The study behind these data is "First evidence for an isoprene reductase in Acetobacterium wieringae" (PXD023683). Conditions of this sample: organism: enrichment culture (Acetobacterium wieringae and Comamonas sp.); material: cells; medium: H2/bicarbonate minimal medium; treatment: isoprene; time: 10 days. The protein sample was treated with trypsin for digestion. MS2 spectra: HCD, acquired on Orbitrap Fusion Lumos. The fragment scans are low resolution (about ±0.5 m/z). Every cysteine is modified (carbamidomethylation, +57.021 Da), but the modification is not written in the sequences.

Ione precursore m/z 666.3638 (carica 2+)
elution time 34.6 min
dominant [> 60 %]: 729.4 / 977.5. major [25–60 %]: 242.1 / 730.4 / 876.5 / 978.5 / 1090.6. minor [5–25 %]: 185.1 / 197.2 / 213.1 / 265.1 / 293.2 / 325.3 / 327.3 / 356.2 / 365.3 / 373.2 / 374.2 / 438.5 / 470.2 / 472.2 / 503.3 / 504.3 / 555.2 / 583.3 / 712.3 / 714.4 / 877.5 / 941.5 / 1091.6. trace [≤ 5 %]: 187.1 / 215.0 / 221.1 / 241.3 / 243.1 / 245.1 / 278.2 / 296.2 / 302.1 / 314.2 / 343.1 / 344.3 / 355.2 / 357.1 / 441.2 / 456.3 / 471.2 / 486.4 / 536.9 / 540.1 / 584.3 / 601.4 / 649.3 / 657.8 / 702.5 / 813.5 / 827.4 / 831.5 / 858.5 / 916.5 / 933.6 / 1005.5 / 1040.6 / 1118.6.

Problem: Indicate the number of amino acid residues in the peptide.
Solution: It contains 12 residues.

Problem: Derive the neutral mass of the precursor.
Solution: The value is 1330.713 Da, the product of (m/z − 1.00728) and 2.

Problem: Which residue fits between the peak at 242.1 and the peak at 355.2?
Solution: The step is 113.1; leucine or isoleucine (L/I) has residue mass 113.1 and matches it.

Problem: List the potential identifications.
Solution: AAVITFPEENIK (prob. 99%)

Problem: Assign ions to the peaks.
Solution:
242.1	b3
327.3	a4
355.2	b4
356.2	y3-H2O or y6-H2O^2
365.3	y6^2
374.2	y3
456.3	b5
486.4	y4-NH3
503.3	y4
712.3	y6-NH3
729.4	y6
730.4	y6 M+1
858.5	y7-H2O
876.5	y7
877.5	y7 M+1
941.5	b9-NH3
977.5	y8
978.5	y8 M+1
1090.6	y9
1091.6	y9 M+1